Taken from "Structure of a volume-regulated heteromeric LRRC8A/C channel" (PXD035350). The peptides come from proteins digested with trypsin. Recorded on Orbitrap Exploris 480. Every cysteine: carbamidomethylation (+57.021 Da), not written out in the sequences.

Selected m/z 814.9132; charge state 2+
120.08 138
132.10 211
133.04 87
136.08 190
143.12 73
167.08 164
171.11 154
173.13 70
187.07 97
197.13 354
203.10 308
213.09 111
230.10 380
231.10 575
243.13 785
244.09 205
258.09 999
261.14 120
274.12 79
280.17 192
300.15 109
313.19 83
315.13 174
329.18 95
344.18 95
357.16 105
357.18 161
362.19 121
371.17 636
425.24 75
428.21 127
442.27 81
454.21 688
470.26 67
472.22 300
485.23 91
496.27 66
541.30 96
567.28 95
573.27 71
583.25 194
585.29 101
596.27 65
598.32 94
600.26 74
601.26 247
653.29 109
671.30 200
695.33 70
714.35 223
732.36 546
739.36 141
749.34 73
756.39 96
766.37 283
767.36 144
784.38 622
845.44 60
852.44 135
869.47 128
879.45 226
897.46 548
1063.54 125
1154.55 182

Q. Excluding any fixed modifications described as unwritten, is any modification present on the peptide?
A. No, none to report.

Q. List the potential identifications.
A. IGEGLDQALPCLTEL 99%

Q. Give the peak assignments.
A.
* 132.10 = y1
* 133.04 = immonium C(cam)
* 143.12 = a2
* 171.11 = b2
* 243.13 = y2-H2O
* 244.09 = int(GEG)
* 261.14 = y2
* 300.15 = b3
* 313.19 = int(QAL)
* 315.13 = int(DQA)
* 329.18 = a4
* 344.18 = y3-H2O
* 357.18 = b4
* 362.19 = y3
* 371.17 = int(LPC)
* 428.21 = int(LDQA)
* 442.27 = a5
* 470.26 = b5
* 472.22 = int(PCLT)
* 567.28 = b6-H2O
* 585.29 = b6
* 601.26 = int(PCLTE)
* 695.33 = b7-H2O
* 714.35 = y6-H2O
* 732.36 = y6
* 756.39 = a8
* 766.37 = b8-H2O
* 784.38 = b8
* 845.44 = y7
* 869.47 = a9
* 879.45 = b9-H2O
* 897.46 = b9
* 1154.55 = b11